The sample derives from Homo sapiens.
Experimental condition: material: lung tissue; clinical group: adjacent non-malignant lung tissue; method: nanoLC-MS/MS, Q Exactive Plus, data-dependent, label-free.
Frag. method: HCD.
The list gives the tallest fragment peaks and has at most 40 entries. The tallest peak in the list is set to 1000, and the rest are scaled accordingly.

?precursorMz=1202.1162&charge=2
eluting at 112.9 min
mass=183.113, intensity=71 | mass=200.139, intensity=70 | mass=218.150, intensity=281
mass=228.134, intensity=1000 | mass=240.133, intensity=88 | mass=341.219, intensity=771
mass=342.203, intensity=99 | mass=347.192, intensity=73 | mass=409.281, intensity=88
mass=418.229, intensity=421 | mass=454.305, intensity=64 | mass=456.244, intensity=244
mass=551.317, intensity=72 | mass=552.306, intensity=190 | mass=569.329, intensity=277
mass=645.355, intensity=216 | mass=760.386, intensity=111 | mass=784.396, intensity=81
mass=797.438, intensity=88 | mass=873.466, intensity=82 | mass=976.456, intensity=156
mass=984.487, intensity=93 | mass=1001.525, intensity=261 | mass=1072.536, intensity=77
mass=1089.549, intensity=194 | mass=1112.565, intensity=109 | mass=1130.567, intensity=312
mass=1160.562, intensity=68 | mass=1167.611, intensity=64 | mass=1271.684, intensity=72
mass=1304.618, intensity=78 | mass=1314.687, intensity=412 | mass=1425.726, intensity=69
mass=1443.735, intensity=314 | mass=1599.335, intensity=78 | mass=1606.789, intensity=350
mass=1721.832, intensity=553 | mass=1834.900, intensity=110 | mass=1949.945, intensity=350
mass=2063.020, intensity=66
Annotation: 218.150 y2, 347.192 y3, 418.229 y4, 645.355 y6, 760.386 y7, 873.466 y8, 1001.525 y9, 1130.567 y10, 1314.687 y12, 1443.735 y13, 1606.789 y14, 1721.832 y15, 1834.900 y16, 1949.945 y17, 2063.020 y18, 228.134 b2, 341.219 b3, 454.305 b4, 569.329 b5, 797.438 b7, 1089.549 b9, 1112.565 y10-H2O, 1425.726 y13-H2O, 551.317 b5-H2O, 552.306 b5-NH3, 200.139 a2, 342.203 internal-LLD, 456.244 internal-NLLD
Sequences that fit:
  LNLLDLDYELAEQLDNIAEKA	99%
PTMs: none
Elemental formula: C106H171N25O38
Precursor mass error: -1.6 ppm